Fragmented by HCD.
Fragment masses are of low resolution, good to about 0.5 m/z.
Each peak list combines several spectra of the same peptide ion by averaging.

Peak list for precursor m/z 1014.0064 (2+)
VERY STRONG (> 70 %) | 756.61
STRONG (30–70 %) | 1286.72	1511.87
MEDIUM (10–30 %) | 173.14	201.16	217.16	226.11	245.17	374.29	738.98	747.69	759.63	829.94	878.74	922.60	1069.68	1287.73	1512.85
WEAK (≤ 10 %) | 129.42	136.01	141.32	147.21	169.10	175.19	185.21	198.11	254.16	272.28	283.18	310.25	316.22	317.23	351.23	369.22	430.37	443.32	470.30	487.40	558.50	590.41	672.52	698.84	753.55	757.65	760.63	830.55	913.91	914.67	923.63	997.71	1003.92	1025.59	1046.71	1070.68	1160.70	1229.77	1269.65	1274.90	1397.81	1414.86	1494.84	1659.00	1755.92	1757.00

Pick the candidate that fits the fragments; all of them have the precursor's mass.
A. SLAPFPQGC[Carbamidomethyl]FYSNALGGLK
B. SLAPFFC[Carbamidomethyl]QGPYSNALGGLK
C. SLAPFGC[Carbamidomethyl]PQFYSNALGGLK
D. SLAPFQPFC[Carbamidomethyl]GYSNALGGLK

Best fit: A
b and y ions matched: 22 for A, 18 for B, 20 for C and 19 for D.

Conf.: almost certain, 99%
Ions assigned: 147.21 [y1] | 317.23 [y3] | 374.29 [y4] | 487.40 [y5] | 558.50 [y6] | 672.52 [y7] | 759.63 [y8] | 922.60 [y9] | 1069.68 [y10] | 1229.77 [y11] | 1286.72 [y12] | 1414.86 [y13] | 1511.87 [y14] | 756.61 [y14^2] | 1659.00 [y15] | 829.94 [y15^2] | 1755.92 [y16] | 878.74 [y16^2] | 201.16 [b2] | 272.28 [b3] | 369.22 [b4] | 470.30 [y5-17] | 1269.65 [y12-17] | 1397.81 [y13-17] | 1494.84 [y14-17] | 747.69 [y14-18^2] | 254.16 [b3-18] | 351.23 [b4-18] | 173.14 [a2] | 760.63 [y8 isotope] | 923.63 [y9 isotope] | 1070.68 [y10 isotope] | 1287.73 [y12 isotope] | 1512.85 [y14 isotope] | 1757.00 [y16 isotope]